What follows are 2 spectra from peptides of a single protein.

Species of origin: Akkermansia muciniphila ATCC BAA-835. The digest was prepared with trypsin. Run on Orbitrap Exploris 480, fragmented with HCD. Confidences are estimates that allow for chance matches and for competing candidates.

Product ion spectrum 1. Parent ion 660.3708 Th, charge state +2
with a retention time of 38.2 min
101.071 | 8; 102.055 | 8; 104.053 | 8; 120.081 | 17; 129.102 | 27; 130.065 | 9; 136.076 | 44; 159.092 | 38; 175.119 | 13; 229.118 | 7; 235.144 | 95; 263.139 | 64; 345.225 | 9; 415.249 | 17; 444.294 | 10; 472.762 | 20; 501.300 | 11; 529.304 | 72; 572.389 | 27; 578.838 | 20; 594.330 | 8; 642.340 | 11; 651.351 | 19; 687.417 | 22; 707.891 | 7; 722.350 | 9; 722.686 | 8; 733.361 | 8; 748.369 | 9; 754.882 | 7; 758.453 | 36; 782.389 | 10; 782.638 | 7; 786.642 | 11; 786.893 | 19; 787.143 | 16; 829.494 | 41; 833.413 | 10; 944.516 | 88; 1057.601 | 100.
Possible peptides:
1) YVIDAADKVLGR	0.99
Fragment matches: 136.076: immonium Y, 175.119: y1, 229.118: internal ID, 235.144: a2, 263.139: b2, 345.225: y3, 415.249: y8++, 444.294: y4, 472.762: y9++, 529.304: y10++, 572.389: y5, 578.838: y11++, 687.417: y6, 758.453: y7, 829.494: y8, 944.516: y9, 1057.601: y10

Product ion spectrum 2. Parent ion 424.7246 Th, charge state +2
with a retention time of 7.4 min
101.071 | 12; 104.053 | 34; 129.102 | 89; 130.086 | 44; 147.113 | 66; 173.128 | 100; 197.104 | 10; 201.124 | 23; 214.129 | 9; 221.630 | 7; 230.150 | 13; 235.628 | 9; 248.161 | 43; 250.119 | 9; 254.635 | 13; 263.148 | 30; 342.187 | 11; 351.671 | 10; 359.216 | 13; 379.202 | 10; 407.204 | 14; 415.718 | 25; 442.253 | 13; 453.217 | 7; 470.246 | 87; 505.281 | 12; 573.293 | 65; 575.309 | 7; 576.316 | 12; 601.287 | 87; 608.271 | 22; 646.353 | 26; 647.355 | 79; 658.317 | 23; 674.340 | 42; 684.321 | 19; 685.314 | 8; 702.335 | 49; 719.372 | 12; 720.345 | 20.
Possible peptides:
1) GRQQMTK	0.98
Fragment matches: 101.071: immonium Q, 104.053: immonium M, 129.102: y1-H2O, 130.086: y1-NH3, 147.113: y1, 197.104: b2-NH3, 214.129: b2, 230.150: y2-H2O, 235.628: b4++, 248.161: y2, 342.187: b3, 351.671: b6++, 379.202: y3, 415.718: precursor-H2O++, 442.253: a4, 453.217: b4-NH3, 470.246: b4, 573.293: a5, 601.287: b5, 674.340: a6, 684.321: b6-H2O, 685.314: b6-NH3, 702.335: b6

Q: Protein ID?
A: Large ribosomal subunit protein uL13 (rplM, B2URH4).

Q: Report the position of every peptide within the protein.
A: YVIDAADKVLGR (16-27), GRQQMTK (115-121).

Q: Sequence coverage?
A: Covered: 19 of 142 residues = 13%.